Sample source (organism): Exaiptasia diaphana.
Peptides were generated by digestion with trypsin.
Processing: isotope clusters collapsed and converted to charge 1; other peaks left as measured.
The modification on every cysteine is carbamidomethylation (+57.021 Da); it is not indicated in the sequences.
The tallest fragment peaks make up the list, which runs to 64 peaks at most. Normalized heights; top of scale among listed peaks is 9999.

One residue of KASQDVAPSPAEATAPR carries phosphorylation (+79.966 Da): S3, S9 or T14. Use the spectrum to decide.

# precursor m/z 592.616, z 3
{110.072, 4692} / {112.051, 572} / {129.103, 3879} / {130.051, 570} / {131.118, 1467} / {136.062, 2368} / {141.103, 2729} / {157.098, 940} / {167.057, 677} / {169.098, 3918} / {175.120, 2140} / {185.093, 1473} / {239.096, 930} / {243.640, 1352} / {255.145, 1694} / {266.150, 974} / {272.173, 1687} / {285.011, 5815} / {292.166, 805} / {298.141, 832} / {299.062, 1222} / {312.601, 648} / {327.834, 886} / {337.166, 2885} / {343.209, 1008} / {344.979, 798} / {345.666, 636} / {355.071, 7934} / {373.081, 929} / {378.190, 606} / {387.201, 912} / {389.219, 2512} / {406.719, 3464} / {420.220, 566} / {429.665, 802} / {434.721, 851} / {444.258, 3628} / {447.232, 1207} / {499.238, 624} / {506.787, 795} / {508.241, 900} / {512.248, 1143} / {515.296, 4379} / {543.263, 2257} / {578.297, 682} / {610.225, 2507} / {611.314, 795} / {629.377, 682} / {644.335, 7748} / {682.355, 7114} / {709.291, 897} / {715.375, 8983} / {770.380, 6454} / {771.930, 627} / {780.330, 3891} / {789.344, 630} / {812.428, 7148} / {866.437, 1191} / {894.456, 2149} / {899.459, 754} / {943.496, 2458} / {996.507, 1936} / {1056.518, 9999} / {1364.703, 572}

With the modification at S3, the peptide reads KAS[+79.9663]QDVAPSPAEATAPR. Evidence: b5 at 610.225, b6 at 709.291 and y10 at 996.507. Fits S3. Does not fit S9. Fits S3, not T14: y6 at 644.335, y7 at 715.375 and y8 at 812.428.

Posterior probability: 99%
Labelled peaks: 141.103 -> AP-CO internal, 157.098 -> PS-CO internal, 169.098 -> AP internal, 175.120 -> y1, 185.093 -> PS internal, 239.096 -> b4-H2O++, 255.145 -> y2-NH3, 272.173 -> y2, 298.141 -> PAE internal, 343.209 -> y3, 406.719 -> y8++, 444.258 -> y4, 512.248 -> b5-H3PO4, 515.296 -> y5, 610.225 -> b5, 611.314 -> b6-H3PO4, 644.335 -> y6, 682.355 -> b7-H3PO4, 709.291 -> b6, 715.375 -> y7, 780.330 -> b7, 812.428 -> y8, 866.437 -> b9-H3PO4, 899.459 -> y9, 996.507 -> y10